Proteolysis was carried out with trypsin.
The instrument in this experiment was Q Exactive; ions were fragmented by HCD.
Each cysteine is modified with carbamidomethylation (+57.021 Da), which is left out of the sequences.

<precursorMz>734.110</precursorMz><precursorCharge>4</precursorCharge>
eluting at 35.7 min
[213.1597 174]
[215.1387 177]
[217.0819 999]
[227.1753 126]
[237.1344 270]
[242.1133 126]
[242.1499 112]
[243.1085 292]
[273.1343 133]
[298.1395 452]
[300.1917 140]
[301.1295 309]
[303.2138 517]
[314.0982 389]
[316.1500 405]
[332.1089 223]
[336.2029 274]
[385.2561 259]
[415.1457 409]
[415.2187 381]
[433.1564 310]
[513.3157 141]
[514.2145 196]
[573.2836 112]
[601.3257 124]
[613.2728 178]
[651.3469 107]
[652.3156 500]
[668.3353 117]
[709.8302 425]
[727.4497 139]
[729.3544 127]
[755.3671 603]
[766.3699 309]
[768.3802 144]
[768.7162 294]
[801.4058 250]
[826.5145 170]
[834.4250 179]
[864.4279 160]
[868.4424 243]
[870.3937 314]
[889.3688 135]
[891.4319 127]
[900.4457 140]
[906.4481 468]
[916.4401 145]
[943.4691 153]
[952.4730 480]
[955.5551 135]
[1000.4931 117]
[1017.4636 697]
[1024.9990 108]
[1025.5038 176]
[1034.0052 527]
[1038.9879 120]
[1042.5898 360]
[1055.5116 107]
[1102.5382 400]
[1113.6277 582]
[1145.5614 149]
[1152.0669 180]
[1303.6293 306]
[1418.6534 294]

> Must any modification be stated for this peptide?
Nope.

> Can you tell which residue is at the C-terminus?
Lysine [K].

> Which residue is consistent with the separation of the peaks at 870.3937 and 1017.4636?
The difference is 147.0699, which corresponds to phenylalanine (F), residue mass 147.0684.

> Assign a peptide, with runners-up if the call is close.
- DTDTVVVHYTGTLIDGTKFDSSYDRK: firm, 99%

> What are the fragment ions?
int(TL) (215.14) | b2 (217.08) | int(LI) (227.18) | int(VH) (237.13) | int(HY-CO) (273.13) | int(DTV-H2O) (298.14) | int(TVV) (300.19) | int(HY) (301.13) | y2 (303.21) | b3-H2O (314.10) | int(DTV) (316.15) | b3 (332.11) | int(VVH) (336.20) | b4-H2O (415.15) | int(DTVV) (415.22) | b4 (433.16) | b5-H2O (514.21) | y9++ (573.28) | y11++ (652.32) | y5 (668.34) | y12++ (709.83) | y6 (755.37) | y13++ (766.37) | y20+++ (768.38) | y20+++ isotope (768.72) | y21+++ (801.41) | y22+++ (834.43) | y15-H2O++ (864.43) | y7 (870.39) | y24+++ (906.45) | y17-H2O++ (943.47) | y17++ (952.47) | y8 (1017.46) | y18-H2O++ (1025.00) | y18-H2O++ isotope (1025.50) | y18++ (1034.01) | y19++ (1102.54) | y9 (1145.56) | y20++ (1152.07) | y11 (1303.63) | y12 (1418.65)

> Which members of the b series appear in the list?
b2, b3 and b4.

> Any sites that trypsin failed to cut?
Cleavage did not occur after K18 and R25; the total is 2.

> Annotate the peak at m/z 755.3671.
The identity of the m/z 755.3671 peak is y6: the last 6 residues (SSYDRK), charge 1+.

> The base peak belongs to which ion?
Peak m/z 217.0819 -> b2: the first 2 residues (DT), charge 1+.